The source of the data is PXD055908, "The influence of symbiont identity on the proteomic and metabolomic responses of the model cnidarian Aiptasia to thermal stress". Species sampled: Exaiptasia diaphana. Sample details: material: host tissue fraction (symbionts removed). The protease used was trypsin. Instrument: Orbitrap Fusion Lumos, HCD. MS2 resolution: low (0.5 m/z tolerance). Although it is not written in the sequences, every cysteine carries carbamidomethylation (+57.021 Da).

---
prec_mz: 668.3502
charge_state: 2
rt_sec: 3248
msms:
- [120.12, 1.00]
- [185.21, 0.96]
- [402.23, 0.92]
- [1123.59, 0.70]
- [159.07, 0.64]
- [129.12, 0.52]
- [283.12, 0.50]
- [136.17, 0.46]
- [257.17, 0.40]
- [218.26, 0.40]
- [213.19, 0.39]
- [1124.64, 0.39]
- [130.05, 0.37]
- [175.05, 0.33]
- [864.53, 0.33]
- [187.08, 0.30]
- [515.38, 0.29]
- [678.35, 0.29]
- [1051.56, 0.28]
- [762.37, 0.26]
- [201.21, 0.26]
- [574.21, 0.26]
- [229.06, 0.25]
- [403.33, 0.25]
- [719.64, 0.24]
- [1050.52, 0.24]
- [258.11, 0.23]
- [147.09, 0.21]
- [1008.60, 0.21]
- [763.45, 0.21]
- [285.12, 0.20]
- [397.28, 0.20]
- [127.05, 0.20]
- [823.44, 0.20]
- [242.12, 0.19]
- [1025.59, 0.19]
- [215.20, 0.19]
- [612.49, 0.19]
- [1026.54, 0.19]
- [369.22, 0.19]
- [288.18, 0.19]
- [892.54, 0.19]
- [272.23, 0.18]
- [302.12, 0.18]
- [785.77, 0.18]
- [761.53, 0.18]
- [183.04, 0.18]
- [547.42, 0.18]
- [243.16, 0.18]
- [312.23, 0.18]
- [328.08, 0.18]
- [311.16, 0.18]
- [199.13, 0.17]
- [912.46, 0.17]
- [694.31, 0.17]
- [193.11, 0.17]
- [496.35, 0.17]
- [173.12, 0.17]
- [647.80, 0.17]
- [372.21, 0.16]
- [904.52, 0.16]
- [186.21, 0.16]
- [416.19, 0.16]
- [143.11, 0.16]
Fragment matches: 147.09 [y1] | 218.26 [y2] | 402.23 [y4] | 515.38 [y5] | 678.35 [y6] | 864.53 [y7] | 1008.60 [y9] | 1123.59 [y10] | 213.19 [b2] | 129.12 [y1-H2O] | 201.21 [y2-NH3] | 288.18 [y3-NH3] | 185.21 [a2] | 136.17 [imm(Y)] | 159.07 [imm(W)] | 403.33 [y4 M+1] | 1124.64 [y10 M+1]
Peptide call: VLDGSWYLPSAK (0.99)
Modified residues: none
Chemical formula: C63H94N14O18
Monoisotopic mass: 1334.6871 Da
Explained intensity: 41%
Bonds covered: 8 of 11
From protein: Rhodanese domain-containing protein (A0A913YB54)
Species: Exaiptasia diaphana
Neutral mass: 1334.686 Da
Residues the ladder does not order: V1-L2, G4-S5, P9-S10